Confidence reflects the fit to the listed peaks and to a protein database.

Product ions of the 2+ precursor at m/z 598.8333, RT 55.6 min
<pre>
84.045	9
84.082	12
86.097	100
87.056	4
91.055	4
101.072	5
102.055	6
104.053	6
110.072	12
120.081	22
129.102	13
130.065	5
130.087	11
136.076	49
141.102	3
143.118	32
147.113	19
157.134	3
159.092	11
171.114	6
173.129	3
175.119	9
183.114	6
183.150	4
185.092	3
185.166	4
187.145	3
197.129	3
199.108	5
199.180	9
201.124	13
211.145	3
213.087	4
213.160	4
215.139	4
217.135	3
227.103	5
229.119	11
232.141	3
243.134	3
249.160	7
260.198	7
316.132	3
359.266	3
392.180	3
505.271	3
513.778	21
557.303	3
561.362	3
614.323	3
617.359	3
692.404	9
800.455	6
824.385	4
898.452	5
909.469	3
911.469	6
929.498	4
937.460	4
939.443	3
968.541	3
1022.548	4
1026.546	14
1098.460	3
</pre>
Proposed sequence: LDYIMTTVLK [0.99]
PTMs: none
Calculated monoisotopic mass: 1195.6522 Da
Intensity explained: 50%
Backbone bonds with an ion: 7 of 9
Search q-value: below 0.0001
Precursor neutral mass: 1195.652 Da
Peak annotations:
86.097 → imm. L/I
136.076 → imm. Y
147.113 → y1
201.124 → a2
129.102 → y1-H2O
84.082 → imm. K-NH3
130.087 → y1-NH3
229.119 → b2
692.404 → y6
260.198 → y2
104.053 → imm. M
937.460 → b8
185.166 → int(VL-CO)
213.160 → int(VL)
561.362 → y5
392.180 → b3
968.541 → y8
505.271 → b4
359.266 → y3

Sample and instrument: Enzymatic digestion was performed using trypsin. Precursors were fragmented using HCD.